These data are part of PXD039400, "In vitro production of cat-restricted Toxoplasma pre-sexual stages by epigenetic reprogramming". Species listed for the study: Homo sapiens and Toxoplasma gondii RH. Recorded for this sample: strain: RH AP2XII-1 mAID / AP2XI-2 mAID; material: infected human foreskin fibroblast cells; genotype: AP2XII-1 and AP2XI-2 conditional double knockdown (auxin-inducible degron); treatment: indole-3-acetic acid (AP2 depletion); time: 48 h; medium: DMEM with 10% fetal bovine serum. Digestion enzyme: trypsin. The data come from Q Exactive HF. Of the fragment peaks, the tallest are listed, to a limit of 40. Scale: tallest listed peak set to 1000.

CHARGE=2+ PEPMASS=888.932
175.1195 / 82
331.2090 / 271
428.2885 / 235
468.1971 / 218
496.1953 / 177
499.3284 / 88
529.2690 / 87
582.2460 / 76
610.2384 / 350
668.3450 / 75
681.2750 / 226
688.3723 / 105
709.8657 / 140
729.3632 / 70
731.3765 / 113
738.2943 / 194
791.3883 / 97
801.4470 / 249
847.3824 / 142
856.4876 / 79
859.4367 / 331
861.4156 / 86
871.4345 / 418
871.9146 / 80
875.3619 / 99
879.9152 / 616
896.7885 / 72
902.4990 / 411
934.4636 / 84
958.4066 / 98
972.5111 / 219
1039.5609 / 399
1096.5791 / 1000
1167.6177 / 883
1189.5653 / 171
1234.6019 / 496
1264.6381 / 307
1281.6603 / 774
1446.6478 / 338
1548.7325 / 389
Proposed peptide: FN(-17.03)GGHNAGHTLEIDGVR
Certainty: likely
Measured neutral mass: 1775.849 Da
Fragment assignments: y1 175.1195 | y3 331.2090 | b5 496.1953 | a6 582.2460 | b6 610.2384 | b7 681.2750 | y6 688.3723 | y13^2 709.8657 | y14-H2O^2 729.3632 | b8 738.2943 | y7 801.4470 | b9 875.3619 | precursor-H2O^2 879.9152 | y8 902.4990 | b10-H2O 958.4066 | y9 1039.5609 | y10 1096.5791 | y11 1167.6177 | y12-NH3 1264.6381 | y12 1281.6603 | b14 1446.6478